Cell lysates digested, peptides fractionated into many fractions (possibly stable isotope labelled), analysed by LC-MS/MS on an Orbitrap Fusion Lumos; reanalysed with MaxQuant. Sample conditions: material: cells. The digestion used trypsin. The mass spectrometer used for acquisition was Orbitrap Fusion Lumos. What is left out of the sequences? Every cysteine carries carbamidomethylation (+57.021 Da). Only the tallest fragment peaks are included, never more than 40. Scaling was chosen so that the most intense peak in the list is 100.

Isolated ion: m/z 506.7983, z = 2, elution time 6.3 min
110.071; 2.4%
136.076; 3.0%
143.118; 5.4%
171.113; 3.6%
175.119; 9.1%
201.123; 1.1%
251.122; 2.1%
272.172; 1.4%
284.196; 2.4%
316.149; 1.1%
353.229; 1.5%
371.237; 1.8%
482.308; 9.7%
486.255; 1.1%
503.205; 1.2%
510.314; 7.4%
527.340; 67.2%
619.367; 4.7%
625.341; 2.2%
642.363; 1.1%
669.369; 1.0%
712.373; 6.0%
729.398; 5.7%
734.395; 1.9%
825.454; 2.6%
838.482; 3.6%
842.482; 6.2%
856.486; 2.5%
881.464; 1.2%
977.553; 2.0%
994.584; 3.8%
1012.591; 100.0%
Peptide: GLLSDPVRR
Probability: 99%
Other possibilities: none
Formula: C43H77N15O13
Matched intensity: 85%
Cleavages seen: 5 of 8
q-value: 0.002
Marked peaks: 143.12 (a2), 171.11 (b2), 175.12 (y1), 201.12 (LS internal), 284.20 (b3), 316.15 (LSD internal), 353.23 (PVR internal), 486.26 (b5), 510.31 (y4-17), 527.34 (y4), 625.34 (y5-17), 642.36 (y5), 712.37 (y6-17), 729.40 (y6), 825.45 (y7-17), 838.48 (b8), 842.48 (y7), 1012.59 (p)